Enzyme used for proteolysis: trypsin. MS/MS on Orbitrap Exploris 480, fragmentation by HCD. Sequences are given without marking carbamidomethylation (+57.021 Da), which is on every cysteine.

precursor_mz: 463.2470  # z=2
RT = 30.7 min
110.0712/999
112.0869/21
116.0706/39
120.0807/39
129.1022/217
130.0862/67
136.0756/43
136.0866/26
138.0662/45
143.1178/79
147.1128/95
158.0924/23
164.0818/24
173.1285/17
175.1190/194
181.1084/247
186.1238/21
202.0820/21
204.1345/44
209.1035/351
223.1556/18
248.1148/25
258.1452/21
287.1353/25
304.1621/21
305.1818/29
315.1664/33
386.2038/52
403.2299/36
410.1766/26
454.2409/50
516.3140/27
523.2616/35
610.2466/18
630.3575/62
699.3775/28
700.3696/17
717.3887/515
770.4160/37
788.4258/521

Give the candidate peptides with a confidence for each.
- HASNIVER	99%

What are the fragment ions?
110.0712 = imm. H, 112.0869 = imm. R-NH3, 158.0924 = y1-NH3, 175.1190 = y1, 181.1084 = a2, 202.0820 = int(SN), 209.1035 = b2, 287.1353 = y2-NH3, 304.1621 = y2, 315.1664 = int(SNI), 386.2038 = y3-NH3, 403.2299 = y3, 410.1766 = b4, 454.2409 = prec-H2O²⁺, 516.3140 = y4, 523.2616 = b5, 630.3575 = y5, 699.3775 = y6-H2O, 717.3887 = y6, 770.4160 = y7-H2O, 788.4258 = y7

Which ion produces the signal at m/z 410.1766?
The ion at m/z 410.1766 is b4, corresponding to the first 4 residues (HASN), charge 1+.